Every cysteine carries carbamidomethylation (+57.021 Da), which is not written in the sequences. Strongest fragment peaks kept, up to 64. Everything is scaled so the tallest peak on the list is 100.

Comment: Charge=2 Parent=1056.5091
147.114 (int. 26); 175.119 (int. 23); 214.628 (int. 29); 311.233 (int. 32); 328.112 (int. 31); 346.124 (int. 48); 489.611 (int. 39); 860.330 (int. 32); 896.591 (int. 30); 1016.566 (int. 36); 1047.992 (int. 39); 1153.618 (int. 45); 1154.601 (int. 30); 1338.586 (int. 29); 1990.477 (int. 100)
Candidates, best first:
1. [+42.0106]-SSEIDDNGVHIESVDVNLK (90%)
Modified residues: acetylation on the N-terminus | Molecular formula: C88H142N24O36 | Theoretical neutral mass: 2111.0019 Da | Precursor mass error: +0.8 ppm | Bonds covered: 6 of 18 | Protein match: Coiled-coil domain-containing protein 186 (LOC113492347, A0A7E5VBF5) | Location: 2-20 | Precursor neutral mass: 2111.004 Da
Explained peaks: b3+ at 346.124, y10+ at 1153.618, precursor-NH3++ at 1047.992, y9+ at 1016.566, b8+ at 860.330, b3-H2O+ at 328.112, b12+ at 1338.586, y1+ at 147.114

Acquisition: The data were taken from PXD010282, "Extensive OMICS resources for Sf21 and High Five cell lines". Species listed for the study: Spodoptera frugiperda and Trichoplusia ni. Sample conditions: strain: High Five; material: cells; extract: tryptic peptides, high pH reversed-phase prefractionated; method: MaxQuant Andromeda peak list, HCD FTMS. Enzymatic digestion was performed using trypsin. The software merged each recognised isotope cluster into one peak at charge 1.